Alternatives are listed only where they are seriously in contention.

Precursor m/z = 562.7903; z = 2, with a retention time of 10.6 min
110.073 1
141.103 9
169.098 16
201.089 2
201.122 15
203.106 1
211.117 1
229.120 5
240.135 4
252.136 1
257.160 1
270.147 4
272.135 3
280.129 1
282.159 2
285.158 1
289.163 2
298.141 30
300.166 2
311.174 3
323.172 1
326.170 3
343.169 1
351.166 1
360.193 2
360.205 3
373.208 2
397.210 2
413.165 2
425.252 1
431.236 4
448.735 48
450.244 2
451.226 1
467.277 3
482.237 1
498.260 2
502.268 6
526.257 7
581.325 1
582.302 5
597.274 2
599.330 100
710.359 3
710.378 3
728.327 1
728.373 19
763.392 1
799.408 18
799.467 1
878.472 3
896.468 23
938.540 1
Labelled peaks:
mz,ion
141.103,PA-CO internal
169.098,PA internal
201.089,AE internal
201.122,a(2)
229.120,b(2)
240.135,PAA internal
272.135,y(3)-NH3
280.129,PAE-H2O internal
289.163,y(3)
298.141,PAE internal
300.166,y(7)++
311.174,PAAA internal
326.170,b(3)
343.169,y(4)-NH3
360.205,y(4)
397.210,b(4)
431.236,y(5)
448.735,y(10)++
467.277,PAAAR internal
498.260,a(5)
502.268,y(6)
526.257,b(5)
582.302,y(7)-NH3
599.330,y(7)
710.359,y(8)-H2O
728.373,y(8)
799.408,y(9)
896.468,y(10)
Putative peptide: DLPAEPAAARGG - secure, 99%
Molecular formula: C47H77N15O17; Monoisotopic mass: 1123.5622 Da; Share of listed intensity explained: 89%; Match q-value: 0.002; Source protein: Xylosyltransferase 1 (XYLT1, Q86Y38); Protein's organism: Homo sapiens; Order not fixed by the main ion series: D1-L2, R10-G12

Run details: Sampled organism(s): Homo sapiens. HLA-DQ affinity purification with SPVL3 antibody from cell pellets, acid elution, offline C18 RP-HPLC fractionation at pH 2 (2-min fractions), with iRT peptides added; nanoLC C18 gradient, TripleTOF 5600, positive mode IDA with CID. Sample details: run type: fraction series; strain: IHW09090; material: HLA-homozygous B lymphoblastoid cells; medium: RPMI with 15% fetal bovine serum and sodium pyruvate; extract: HLA-DQ-bound peptides (SPVL3 antibody affinity eluate); fraction: RP-HPLC fraction 16. The peptides under study were measured in the absence of a protease digestion step. The spectra were recorded on TripleTOF 5600.